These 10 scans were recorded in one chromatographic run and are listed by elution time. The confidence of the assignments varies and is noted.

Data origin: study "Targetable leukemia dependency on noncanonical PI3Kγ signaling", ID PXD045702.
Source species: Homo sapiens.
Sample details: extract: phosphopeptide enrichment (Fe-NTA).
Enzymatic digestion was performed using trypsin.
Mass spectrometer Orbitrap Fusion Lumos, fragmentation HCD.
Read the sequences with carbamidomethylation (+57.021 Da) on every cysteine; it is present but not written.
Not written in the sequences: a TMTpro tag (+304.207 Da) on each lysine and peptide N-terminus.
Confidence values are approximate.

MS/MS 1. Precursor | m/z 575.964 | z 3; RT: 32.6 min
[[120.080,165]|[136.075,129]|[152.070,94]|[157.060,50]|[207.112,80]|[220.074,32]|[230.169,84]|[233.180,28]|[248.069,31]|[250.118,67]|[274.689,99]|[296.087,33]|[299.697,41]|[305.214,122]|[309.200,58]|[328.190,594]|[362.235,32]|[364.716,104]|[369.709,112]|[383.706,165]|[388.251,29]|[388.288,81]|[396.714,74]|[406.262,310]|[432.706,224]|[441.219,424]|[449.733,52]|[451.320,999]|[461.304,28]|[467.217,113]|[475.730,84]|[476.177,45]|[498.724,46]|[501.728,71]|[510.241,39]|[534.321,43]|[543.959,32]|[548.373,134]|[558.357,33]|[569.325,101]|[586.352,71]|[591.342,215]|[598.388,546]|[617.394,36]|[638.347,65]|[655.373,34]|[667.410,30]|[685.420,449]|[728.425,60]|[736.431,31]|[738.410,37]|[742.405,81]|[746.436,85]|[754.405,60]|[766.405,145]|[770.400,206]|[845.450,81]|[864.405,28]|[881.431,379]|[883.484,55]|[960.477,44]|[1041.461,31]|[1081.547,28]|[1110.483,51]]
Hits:
* TYS[-18.0106]QDCSFK (prob. 0.90)
Modifications: dehydration on S3; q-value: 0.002
Ions assigned:
| m/z | ion |
|---|---|
| 451.320 | y1 |
| 598.388 | y2 |
| 299.697 | y2^2 |
| 685.420 | y3 |
| 845.450 | y4 |
| 960.477 | y5 |
| 406.262 | b1 |
| 569.325 | b2 |
| 638.347 | b3 |
| 766.405 | b4 |
| 881.431 | b5 |
| 1041.461 | b6 |
| 667.410 | y3-H2O |
| 864.405 | b5-NH3 |
| 1110.483 | b7-H2O |
| 738.410 | a4 |
| 220.074 | internal CS-CO |
| 248.069 | internal CS |
| 476.177 | internal YS[-18.0106]QD |
| 120.080 | imm. F |
| 136.075 | imm. Y |
| 305.214 | cleaved tag |

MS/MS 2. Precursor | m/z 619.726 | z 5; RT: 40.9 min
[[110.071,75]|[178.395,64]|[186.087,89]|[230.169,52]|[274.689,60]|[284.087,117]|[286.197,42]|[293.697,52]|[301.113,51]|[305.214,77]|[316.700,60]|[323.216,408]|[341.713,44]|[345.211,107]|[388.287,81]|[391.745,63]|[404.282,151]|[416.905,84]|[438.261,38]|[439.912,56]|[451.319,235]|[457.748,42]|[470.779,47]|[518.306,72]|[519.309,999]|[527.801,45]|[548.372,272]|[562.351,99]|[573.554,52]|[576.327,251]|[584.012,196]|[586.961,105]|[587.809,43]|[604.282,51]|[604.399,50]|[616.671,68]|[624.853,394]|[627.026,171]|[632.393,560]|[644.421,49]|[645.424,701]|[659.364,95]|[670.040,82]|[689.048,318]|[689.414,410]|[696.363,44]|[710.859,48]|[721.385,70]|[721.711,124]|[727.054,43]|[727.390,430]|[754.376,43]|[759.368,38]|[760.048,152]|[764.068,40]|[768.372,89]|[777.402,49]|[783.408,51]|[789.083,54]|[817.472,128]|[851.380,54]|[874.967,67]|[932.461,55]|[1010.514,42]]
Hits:
* VDLGQN[+0.9840]GEEKS[+79.9663]PPNASHPPK (prob. 0.90)
Modifications: deamidation on N6 and phosphorylation on S11
Ions assigned:
| m/z | ion |
|---|---|
| 451.319 | y1 |
| 548.372 | y2 |
| 274.689 | y2^2 |
| 645.424 | y3 |
| 323.216 | y3^2 |
| 391.745 | y4^2 |
| 470.779 | y6^2 |
| 527.801 | y7^2 |
| 576.327 | y8^2 |
| 624.853 | y9^2 |
| 416.905 | y9^3 |
| 616.671 | y11^3 |
| 721.711 | y14^3 |
| 760.048 | y15^3 |
| 404.282 | b1 |
| 519.309 | b2 |
| 632.393 | b3 |
| 689.414 | b4 |
| 817.472 | b5 |
| 659.364 | y10-H3PO4^2 |
| 874.967 | b11-H3PO4^2 |
| 604.399 | a3 |
| 186.087 | internal GQ |
| 301.113 | internal GQN[+0.9840] |
| 562.351 | internal EK |
| 604.282 | internal PPNASH |
| 110.071 | imm. H |
| 305.214 | cleaved tag |

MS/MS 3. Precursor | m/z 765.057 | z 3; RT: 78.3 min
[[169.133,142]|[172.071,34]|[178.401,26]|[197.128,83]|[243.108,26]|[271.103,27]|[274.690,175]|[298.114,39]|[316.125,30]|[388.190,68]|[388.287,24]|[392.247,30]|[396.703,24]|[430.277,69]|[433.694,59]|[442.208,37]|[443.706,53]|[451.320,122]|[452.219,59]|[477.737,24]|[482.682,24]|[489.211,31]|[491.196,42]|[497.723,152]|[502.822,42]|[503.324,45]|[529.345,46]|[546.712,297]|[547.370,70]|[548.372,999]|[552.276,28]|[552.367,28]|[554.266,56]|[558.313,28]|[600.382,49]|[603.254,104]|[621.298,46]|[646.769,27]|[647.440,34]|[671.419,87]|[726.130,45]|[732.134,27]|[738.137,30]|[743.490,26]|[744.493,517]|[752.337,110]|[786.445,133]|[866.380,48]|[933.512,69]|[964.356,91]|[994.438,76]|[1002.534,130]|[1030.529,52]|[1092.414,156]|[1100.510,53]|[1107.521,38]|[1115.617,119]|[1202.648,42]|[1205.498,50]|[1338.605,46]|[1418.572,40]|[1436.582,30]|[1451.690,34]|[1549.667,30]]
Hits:
* SCS[+79.9663]MNQLSSGIPVPK (prob. 0.99)
Modifications: phosphorylation on S3; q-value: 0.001
Ions assigned:
| m/z | ion |
|---|---|
| 451.320 | y1 |
| 548.372 | y2 |
| 274.690 | y2^2 |
| 647.440 | y3 |
| 744.493 | y4 |
| 392.247 | b1 |
| 552.276 | b2 |
| 964.356 | b5 |
| 1092.414 | b6 |
| 1205.498 | b7 |
| 1436.582 | b10 |
| 1549.667 | b11 |
| 621.298 | b3-H3PO4 |
| 752.337 | b4-H3PO4 |
| 866.380 | b5-H3PO4 |
| 994.438 | b6-H3PO4 |
| 1107.521 | b7-H3PO4 |
| 1338.605 | b10-H3PO4 |
| 1418.572 | b10-H2O |
| 1451.690 | b11-H3PO4 |
| 169.133 | internal PV-CO |
| 197.128 | internal PV |
| 243.108 | internal NQ |

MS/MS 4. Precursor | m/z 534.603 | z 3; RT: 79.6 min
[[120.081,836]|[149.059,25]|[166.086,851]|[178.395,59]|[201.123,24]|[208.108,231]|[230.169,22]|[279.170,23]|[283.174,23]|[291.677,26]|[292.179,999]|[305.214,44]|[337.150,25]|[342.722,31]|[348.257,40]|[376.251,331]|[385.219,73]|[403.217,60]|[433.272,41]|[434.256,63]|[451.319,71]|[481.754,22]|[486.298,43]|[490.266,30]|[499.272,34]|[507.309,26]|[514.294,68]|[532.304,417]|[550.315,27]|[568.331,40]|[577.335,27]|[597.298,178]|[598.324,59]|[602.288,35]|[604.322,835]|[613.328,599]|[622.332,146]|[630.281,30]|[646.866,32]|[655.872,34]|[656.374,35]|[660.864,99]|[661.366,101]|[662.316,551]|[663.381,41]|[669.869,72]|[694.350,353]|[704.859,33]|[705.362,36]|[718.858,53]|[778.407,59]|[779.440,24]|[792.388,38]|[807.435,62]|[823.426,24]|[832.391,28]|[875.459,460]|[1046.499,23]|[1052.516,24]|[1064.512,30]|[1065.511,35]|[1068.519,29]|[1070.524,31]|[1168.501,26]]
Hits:
* ASS[+79.9663]PPDRIDIF (prob. 0.60)
* AS[+79.9663]SPPDRIDIF (prob. 0.35)
Localization is not certain.
Ions assigned (first sequence):
| m/z | ion |
|---|---|
| 166.086 | y1 |
| 279.170 | y2 |
| 663.381 | y5 |
| 778.407 | y6 |
| 875.459 | y7 |
| 376.251 | b1 |
| 630.281 | b3 |
| 662.316 | b9^2 |
| 718.858 | b10^2 |
| 532.304 | b3-H3PO4 |
| 499.272 | b7-H3PO4^2 |
| 613.328 | b9-H3PO4^2 |
| 669.869 | b10-H3PO4^2 |
| 348.257 | a1 |
| 602.288 | a3 |
| 385.219 | internal DRI |
| 597.298 | internal PDRID |
| 694.350 | internal PPDRID |
| 120.081 | imm. F |
| 305.214 | cleaved tag |

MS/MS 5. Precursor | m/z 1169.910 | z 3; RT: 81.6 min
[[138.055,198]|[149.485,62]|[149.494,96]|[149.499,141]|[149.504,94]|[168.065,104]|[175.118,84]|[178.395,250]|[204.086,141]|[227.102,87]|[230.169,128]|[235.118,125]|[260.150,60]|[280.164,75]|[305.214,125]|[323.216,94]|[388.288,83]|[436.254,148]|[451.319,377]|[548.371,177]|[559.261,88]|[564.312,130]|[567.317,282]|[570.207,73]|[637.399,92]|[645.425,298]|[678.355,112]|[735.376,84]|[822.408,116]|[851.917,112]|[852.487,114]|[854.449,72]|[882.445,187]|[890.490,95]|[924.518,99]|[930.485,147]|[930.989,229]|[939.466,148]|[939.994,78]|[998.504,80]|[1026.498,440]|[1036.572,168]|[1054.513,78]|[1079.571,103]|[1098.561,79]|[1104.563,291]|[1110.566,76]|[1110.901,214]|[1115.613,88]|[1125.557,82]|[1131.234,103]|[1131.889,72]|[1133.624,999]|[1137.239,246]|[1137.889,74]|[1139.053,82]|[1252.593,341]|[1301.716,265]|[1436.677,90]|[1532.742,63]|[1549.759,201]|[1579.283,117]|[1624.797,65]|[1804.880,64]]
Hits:
* MQNGFGSPEPSLPGTPHS[+79.9663]PAPPSGGTWK selected as M+1 (prob. 0.98)
Modifications: phosphorylation on S18; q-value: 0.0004
Ions assigned:
| m/z | ion |
|---|---|
| 451.319 | y1 |
| 637.399 | y2 |
| 852.487 | y5 |
| 1036.572 | y7 |
| 1133.624 | y8 |
| 567.317 | y8^2 |
| 1301.716 | y10 |
| 851.917 | y13^2 |
| 436.254 | b1 |
| 564.312 | b2 |
| 678.355 | b3 |
| 735.376 | b4 |
| 882.445 | b5 |
| 939.466 | b6 |
| 1026.498 | b7 |
| 1252.593 | b9 |
| 1436.677 | b11 |
| 1549.759 | b12 |
| 1804.880 | b15 |
| 1115.613 | y8-H2O |
| 930.485 | y16-H3PO4^2 |
| 1532.742 | b12-NH3 |
| 1054.513 | b18-H3PO4^2 |
| 854.449 | a5 |
| 998.504 | a7 |
| 227.102 | internal PE |
| 235.118 | internal PH |
| 570.207 | internal PHS[+79.9663]PA |
| 305.214 | cleaved tag |
| 930.989 | y16-H3PO4^2 M+1 |

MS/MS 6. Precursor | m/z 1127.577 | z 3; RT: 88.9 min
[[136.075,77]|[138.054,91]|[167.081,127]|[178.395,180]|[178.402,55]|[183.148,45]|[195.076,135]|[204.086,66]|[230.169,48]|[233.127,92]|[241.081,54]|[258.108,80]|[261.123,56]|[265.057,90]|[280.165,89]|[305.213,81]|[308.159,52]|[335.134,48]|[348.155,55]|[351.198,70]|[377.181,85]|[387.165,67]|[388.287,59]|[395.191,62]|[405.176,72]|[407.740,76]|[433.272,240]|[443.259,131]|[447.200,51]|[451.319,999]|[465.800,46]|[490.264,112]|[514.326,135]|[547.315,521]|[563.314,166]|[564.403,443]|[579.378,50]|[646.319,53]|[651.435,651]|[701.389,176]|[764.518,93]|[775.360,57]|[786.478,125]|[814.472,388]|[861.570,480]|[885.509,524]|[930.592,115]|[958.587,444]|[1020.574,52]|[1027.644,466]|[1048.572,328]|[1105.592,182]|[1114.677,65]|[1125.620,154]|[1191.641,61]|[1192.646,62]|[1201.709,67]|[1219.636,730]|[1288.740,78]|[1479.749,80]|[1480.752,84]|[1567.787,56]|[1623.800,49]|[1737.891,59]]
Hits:
* QNPGLAYGNPYSGIQESSSPS[+79.9663]PLSIK selected as M+1 (prob. 0.99)
Modifications: phosphorylation on S21; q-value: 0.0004
Ions assigned:
| m/z | ion |
|---|---|
| 451.319 | y1 |
| 564.403 | y2 |
| 651.435 | y3 |
| 764.518 | y4 |
| 861.570 | y5 |
| 1125.620 | y7 |
| 563.314 | y7^2 |
| 433.272 | b1 |
| 547.315 | b2 |
| 701.389 | b4 |
| 814.472 | b5 |
| 885.509 | b6 |
| 1048.572 | b7 |
| 1105.592 | b8 |
| 1219.636 | b9 |
| 1479.749 | b11 |
| 1623.800 | b13 |
| 930.592 | y6-H3PO4 |
| 465.800 | y6-H3PO4^2 |
| 1027.644 | y7-H3PO4 |
| 514.326 | y7-H3PO4^2 |
| 1114.677 | y8-H3PO4 |
| 1201.709 | y9-H3PO4 |
| 1288.740 | y10-H3PO4 |
| 786.478 | a5 |
| 1020.574 | a7 |
| 1191.641 | a9 |
| 233.127 | internal PY-CO |
| 258.108 | internal QE |
| 261.123 | internal PY |
| 265.057 | internal PS[+79.9663] |
| 335.134 | internal YGN |
| 348.155 | internal PYS |
| 405.176 | internal PYSG |
| 646.319 | internal PYSGIQ |
| 136.075 | imm. Y |
| 305.213 | cleaved tag |
| 1192.646 | a9 M+1 |
| 1480.752 | b11 M+1 |

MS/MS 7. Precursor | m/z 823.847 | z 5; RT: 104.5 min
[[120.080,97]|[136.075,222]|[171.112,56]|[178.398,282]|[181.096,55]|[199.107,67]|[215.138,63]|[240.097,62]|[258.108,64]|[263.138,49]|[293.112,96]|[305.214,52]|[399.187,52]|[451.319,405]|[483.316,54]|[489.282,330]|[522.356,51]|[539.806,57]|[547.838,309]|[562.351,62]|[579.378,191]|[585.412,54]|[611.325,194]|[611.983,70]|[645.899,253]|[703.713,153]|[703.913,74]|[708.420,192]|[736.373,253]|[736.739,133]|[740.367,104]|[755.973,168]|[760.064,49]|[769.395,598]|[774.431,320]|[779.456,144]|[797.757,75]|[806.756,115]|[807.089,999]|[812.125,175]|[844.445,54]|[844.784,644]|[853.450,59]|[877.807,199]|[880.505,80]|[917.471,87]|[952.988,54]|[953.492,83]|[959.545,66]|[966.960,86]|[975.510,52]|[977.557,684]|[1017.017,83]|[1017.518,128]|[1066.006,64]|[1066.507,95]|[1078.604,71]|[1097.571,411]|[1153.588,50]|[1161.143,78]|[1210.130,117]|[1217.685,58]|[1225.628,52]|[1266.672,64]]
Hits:
* KKPEDS[+79.9663]PSDDDVLIVYELTPTAEQK selected as M+1 (prob. 0.80)
* KKPEDSPS[+79.9663]DDDVLIVYELTPTAEQK selected as M+1 (prob. 0.15)
Localization is not certain.
Ions assigned (first sequence):
| m/z | ion |
|---|---|
| 451.319 | y1 |
| 579.378 | y2 |
| 708.420 | y3 |
| 779.456 | y4 |
| 880.505 | y5 |
| 977.557 | y6 |
| 489.282 | y6^2 |
| 1078.604 | y7 |
| 539.806 | y7^2 |
| 585.412 | b2^2 |
| 755.973 | b5^2 |
| 736.373 | b11^3 |
| 1153.588 | b12^2 |
| 769.395 | b12^3 |
| 1210.130 | b13^2 |
| 807.089 | b13^3 |
| 1266.672 | b14^2 |
| 844.784 | b14^3 |
| 877.807 | b15^3 |
| 562.351 | y2-NH3 |
| 959.545 | y6-H2O |
| 1161.143 | b13-H3PO4^2 |
| 1217.685 | b14-H3PO4^2 |
| 171.112 | internal TP-CO |
| 181.096 | internal TP-H2O |
| 199.107 | internal TP |
| 215.138 | internal LT |
| 240.097 | internal EQ-H2O |
| 258.108 | internal EQ |
| 263.138 | internal VY |
| 293.112 | internal YE |
| 399.187 | internal PTAE |
| 774.431 | internal KPED |
| 136.075 | imm. Y |
| 305.214 | cleaved tag |

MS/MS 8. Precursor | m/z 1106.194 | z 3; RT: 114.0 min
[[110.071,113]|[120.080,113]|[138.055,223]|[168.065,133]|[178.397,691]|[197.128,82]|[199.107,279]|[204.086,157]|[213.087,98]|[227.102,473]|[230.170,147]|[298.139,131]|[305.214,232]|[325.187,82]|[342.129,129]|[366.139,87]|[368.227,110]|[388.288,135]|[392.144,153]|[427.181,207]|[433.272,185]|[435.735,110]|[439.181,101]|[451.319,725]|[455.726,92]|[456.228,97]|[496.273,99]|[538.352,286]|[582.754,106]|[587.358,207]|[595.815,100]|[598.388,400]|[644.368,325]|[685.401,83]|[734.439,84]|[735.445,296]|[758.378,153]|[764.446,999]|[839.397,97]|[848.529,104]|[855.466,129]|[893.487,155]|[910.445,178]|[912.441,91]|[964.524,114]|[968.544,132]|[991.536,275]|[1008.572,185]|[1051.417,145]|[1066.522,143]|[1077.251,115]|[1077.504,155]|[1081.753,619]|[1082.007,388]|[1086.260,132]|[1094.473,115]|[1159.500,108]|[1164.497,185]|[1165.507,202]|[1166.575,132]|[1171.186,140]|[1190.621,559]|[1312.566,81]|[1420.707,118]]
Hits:
* QGS[+79.9663]S[+79.9663]LNLFEDVQITEPEAEPESK selected as M+1 (prob. 0.99)
Modifications: phosphorylation on S3 and phosphorylation on S4; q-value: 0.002
Ions assigned:
| m/z | ion |
|---|---|
| 451.319 | y1 |
| 538.352 | y2 |
| 764.446 | y4 |
| 893.487 | y5 |
| 964.524 | y6 |
| 1190.621 | y8 |
| 595.815 | y8^2 |
| 1420.707 | y10 |
| 433.272 | b1 |
| 1051.417 | b6 |
| 1164.497 | b7 |
| 839.397 | b5-H3PO4 |
| 1066.522 | b7-H3PO4 |
| 298.139 | internal PEA |
| 392.144 | internal FED |
| 427.181 | internal EPEA |
| 120.080 | imm. F |
| 305.214 | cleaved tag |
| 1165.507 | b7 M+1 |

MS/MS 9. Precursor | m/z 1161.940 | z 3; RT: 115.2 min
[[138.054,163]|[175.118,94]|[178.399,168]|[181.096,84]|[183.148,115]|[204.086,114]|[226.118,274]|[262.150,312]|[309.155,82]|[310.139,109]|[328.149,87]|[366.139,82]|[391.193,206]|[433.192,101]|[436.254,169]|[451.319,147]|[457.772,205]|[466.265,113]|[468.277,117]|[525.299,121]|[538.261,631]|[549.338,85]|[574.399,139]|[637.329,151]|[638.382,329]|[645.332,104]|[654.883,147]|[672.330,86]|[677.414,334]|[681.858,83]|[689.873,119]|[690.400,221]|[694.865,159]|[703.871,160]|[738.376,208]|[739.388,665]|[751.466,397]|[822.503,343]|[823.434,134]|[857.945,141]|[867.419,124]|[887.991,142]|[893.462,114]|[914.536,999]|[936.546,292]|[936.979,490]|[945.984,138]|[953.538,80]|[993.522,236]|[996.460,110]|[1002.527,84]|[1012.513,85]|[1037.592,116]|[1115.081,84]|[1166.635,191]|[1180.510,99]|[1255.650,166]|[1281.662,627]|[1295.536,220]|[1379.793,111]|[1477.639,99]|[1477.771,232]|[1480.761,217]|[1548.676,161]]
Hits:
* IRPSSS[+79.9663]PPTVAPASASLPQPILSNQGILGDE (prob. 0.65)
* IRPSS[+79.9663]SPPTVAPASASLPQPILSNQGILGDE (prob. 0.15)
* IRPS[+79.9663]SSPPTVAPASASLPQPILSNQGILGDE (prob. 0.10)
Localization is not certain.
Ions assigned (first sequence):
| m/z | ion |
|---|---|
| 433.192 | y4 |
| 1255.650 | y12 |
| 1480.761 | y14 |
| 574.399 | b2 |
| 1012.513 | b6 |
| 703.871 | b10^2 |
| 1477.771 | b11 |
| 739.388 | b11^2 |
| 823.434 | b13^2 |
| 945.984 | b16^2 |
| 1002.527 | b17^2 |
| 1115.081 | b19^2 |
| 914.536 | b6-H3PO4 |
| 457.772 | b6-H3PO4^2 |
| 645.332 | b9-H2O^2 |
| 654.883 | b10-H3PO4^2 |
| 694.865 | b10-H2O^2 |
| 1379.793 | b11-H3PO4 |
| 690.400 | b11-H3PO4^2 |
| 857.945 | b14-H2O^2 |
| 893.462 | b15-H2O^2 |
| 936.979 | b16-H2O^2 |
| 953.538 | b17-H3PO4^2 |
| 993.522 | b17-H2O^2 |
| 226.118 | internal PQ |
| 436.254 | internal LPQP |
| 466.265 | internal PPTVA |
| 525.299 | internal PILSN |
| 549.338 | internal PQPIL |

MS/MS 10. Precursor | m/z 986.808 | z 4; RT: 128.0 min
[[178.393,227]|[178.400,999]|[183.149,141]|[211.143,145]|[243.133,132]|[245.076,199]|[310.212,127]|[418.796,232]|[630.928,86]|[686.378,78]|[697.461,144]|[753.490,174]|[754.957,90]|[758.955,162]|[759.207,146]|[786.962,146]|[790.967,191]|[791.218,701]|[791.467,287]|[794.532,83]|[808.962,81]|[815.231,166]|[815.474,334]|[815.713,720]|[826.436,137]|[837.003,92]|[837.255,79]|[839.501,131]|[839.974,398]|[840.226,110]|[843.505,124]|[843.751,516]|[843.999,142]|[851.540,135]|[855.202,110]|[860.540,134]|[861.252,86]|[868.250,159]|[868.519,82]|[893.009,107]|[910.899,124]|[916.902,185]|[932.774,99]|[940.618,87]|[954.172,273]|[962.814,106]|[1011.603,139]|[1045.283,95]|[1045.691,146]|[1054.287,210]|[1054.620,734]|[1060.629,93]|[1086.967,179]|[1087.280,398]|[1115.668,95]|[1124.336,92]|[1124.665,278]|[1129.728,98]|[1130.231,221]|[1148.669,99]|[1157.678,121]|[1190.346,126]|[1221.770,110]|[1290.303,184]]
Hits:
* VKPTLIAVRPPVPLPAPSHPAS[+79.9663]TNEPIVLED selected as M+1 (prob. 0.25)
* VKPTLIAVRPPVPLPAPSHPAST[+79.9663]NEPIVLED selected as M+1 (prob. 0.10)
Localization is not certain.
Ions assigned (first sequence):
| m/z | ion |
|---|---|
| 418.796 | b2^2 |
| 630.928 | b6^2 |
| 940.618 | b12^2 |
| 1045.691 | b14^2 |
| 697.461 | b14^3 |
| 1129.728 | b16^2 |
| 753.490 | b16^3 |
| 1221.770 | b18^2 |
| 1290.303 | b19^2 |
| 860.540 | b19^3 |
| 245.076 | y2-H2O |
| 1130.231 | b16^2 M+1 |